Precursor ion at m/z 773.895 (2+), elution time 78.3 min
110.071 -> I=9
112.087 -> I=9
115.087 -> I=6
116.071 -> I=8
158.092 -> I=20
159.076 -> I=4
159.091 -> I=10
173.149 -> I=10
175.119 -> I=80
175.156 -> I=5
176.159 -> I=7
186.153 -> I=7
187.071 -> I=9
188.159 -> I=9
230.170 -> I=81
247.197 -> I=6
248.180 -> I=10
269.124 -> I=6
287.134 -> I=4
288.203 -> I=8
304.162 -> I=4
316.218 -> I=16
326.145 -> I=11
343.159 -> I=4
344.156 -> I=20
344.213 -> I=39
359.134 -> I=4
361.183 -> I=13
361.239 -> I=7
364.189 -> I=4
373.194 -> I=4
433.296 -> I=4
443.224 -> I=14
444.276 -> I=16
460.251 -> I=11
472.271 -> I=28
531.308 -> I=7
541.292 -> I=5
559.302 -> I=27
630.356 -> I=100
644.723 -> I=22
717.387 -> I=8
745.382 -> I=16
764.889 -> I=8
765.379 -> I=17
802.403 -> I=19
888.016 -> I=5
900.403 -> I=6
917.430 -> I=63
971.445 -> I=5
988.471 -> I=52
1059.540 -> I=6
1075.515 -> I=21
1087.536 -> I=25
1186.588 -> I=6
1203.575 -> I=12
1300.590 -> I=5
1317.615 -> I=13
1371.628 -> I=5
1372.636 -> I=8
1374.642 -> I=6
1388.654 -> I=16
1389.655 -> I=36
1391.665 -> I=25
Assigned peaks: 175.119 y1 +R | 304.162 y2 +E | 361.183 y3 +G | 460.251 y4 +V | 630.356 y6 +AV | 373.194 y7²⁺ +D | 1075.515 y10 +SWG | 1203.575 y11 +Q | 344.213 b1 +(+229.16)-N | 472.271 b2 +Q | 559.302 b3 +S | 745.382 b4 +W | 802.403 b5 +G | 917.430 b6 +D | 988.471 b7 +A | 1087.536 b8 +V | 158.092 y1-NH3 | 287.134 y2-NH3 | 344.156 y3-NH3 | 443.224 y4-NH3 | 364.189 y7-H2O²⁺ | 541.292 b3-H2O | 900.403 b6-NH3 | 971.445 b7-NH3 | 316.218 a1 | 444.276 a2 | 531.308 a3 | 717.387 a4 | 1059.540 a8 | 764.889 precursor-H2O²⁺ | 765.379 precursor-NH3²⁺ | 159.076 int DA-CO | 187.071 int DA | 343.159 int GDAV | 359.134 int WGD | 112.087 Imm-R-NH3 | 159.091 Imm-W | 230.170 whole tag
Candidates, best first:
1. (+229.16)-NQSWGDAVVGER - confident, 99%
PTMs: a TMT 6/10/11-plex tag on the N-terminus
Calculated monoisotopic mass: 1545.7739 Da
Cleavages seen: 11 of 11
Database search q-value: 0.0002
Protein: Protein transport protein Sec16A (Sec16a, E9QAT4)
Protein positions: 879-890
Stretches of unproven order: none

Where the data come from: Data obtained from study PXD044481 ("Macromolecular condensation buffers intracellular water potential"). Species of origin: Mus musculus. Recorded for this sample: material: primary lung fibroblasts; tmt channels: control, hypoosmotic, hyperosmotic, low temperature, high temperature (duplicates) mixed in one run. Peptides were produced with trypsin as the protease. These are HCD spectra acquired on Q Exactive.